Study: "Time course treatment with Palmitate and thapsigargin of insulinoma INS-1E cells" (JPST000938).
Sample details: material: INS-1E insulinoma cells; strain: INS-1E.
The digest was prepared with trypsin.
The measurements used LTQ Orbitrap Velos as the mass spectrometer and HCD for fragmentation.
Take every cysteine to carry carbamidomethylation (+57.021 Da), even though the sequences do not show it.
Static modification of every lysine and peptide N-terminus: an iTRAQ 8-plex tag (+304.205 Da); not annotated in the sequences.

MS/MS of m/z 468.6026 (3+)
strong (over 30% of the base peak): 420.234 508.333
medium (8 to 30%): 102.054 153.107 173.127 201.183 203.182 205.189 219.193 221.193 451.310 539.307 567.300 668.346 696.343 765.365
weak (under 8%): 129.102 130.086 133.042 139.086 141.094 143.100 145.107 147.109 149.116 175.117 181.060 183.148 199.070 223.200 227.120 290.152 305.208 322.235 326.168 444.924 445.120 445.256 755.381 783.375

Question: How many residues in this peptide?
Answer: Peptide length = 7 residues.

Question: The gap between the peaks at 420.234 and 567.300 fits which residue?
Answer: The two peaks differ by 147.066; this matches phenylalanine (F), residue mass 147.068.

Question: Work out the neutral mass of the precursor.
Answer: From (m/z − 1.00728) × 3 we get 1402.786 Da.

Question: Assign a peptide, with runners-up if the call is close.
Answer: DFESLGK, very strong

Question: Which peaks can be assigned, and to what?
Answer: 102.054 imm E, 305.208 tag ion, 420.234 b1, 451.310 y1, 508.333 y2, 539.307 a2, 567.300 b2, 668.346 a3, 696.343 b3, 755.381 a4, 765.365 b4-H2O, 783.375 b4

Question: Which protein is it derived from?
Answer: Calsyntenin-3 (Clstn3, Q8R553, Rattus norvegicus), residues 558 to 564.

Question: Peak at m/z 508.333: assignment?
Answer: That peak, m/z 508.333, is y2: the last 2 residues (GK), charge 1+.

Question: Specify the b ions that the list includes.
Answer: b1, b2, b3 and b4.